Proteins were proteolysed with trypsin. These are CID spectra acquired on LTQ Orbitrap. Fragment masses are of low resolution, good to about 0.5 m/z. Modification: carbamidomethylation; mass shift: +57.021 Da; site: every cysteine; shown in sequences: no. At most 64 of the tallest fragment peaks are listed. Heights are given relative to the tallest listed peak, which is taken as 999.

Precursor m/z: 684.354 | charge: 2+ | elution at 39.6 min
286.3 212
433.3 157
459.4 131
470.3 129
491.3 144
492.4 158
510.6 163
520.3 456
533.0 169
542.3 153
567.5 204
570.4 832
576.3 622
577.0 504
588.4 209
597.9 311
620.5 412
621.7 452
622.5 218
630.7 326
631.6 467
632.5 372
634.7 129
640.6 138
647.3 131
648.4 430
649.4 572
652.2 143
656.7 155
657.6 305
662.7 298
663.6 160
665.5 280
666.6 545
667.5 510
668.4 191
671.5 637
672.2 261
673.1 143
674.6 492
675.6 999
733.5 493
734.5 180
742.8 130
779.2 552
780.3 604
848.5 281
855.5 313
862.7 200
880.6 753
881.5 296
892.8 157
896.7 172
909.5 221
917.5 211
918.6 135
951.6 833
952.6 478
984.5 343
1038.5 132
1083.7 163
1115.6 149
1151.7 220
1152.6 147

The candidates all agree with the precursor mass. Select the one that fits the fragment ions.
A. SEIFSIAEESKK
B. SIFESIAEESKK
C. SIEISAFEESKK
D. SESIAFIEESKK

D; SESIAFIEESKK.

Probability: 0.99
Marked peaks: {"286.3": "b3-H2O", "470.3": "b5-H2O", "491.3": "y4", "533.0": "y9²⁺", "576.3": "y10²⁺", "620.5": "y5", "675.6": "p-H2O²⁺", "733.5": "y6", "734.5": "y6 iso1", "880.6": "y7", "881.5": "y7 iso1", "951.6": "y8", "952.6": "y8 iso1", "1151.7": "y10", "1152.6": "y10 iso1"}